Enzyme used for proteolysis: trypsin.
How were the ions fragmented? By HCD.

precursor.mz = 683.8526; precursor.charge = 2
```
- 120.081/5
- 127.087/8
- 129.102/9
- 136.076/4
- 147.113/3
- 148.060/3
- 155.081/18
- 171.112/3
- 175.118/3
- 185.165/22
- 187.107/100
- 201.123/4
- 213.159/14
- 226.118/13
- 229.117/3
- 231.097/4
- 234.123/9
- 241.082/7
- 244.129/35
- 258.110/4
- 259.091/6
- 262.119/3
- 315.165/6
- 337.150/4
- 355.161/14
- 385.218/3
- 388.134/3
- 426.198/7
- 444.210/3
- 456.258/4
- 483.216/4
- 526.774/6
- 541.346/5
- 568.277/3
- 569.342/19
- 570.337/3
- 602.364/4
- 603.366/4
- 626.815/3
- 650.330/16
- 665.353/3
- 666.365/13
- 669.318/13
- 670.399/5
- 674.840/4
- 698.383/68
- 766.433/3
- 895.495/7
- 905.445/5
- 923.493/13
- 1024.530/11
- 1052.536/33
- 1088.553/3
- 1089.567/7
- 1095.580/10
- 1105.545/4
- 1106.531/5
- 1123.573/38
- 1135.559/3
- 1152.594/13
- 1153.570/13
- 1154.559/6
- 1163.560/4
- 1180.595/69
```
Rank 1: RVEAIEPQEAGPA, 99%
Modified residues: none
Chemical formula: C58H95N17O21
Bond coverage: 8 of 12
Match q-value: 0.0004
Specificity: one end was not made by the enzyme
Stretches of unproven order: R1-E3, P7-Q8, P12-A13
Peak identities: 127.087 is int GP-CO, 155.081 is int GP, 187.107 is y2, 201.123 is int VE-CO, 226.118 is y3-H2O, 229.117 is int VE, 244.129 is y3, 258.110 is int QE, 315.165 is y4, 337.150 is int EPQ-H2O, 355.161 is int EPQ, 385.218 is b3, 426.198 is y5-H2O, 444.210 is y5, 456.258 is b4, 483.216 is int PQEAG, 526.774 is b9 2+, 541.346 is a5, 569.342 is b5, 669.318 is y7, 674.840 is p-H2O 2+, 698.383 is b6, 895.495 is a8, 923.493 is b8, 1052.536 is b9, 1095.580 is a10, 1123.573 is b10, 1152.594 is a11, 1163.560 is b11-NH3, 1180.595 is b11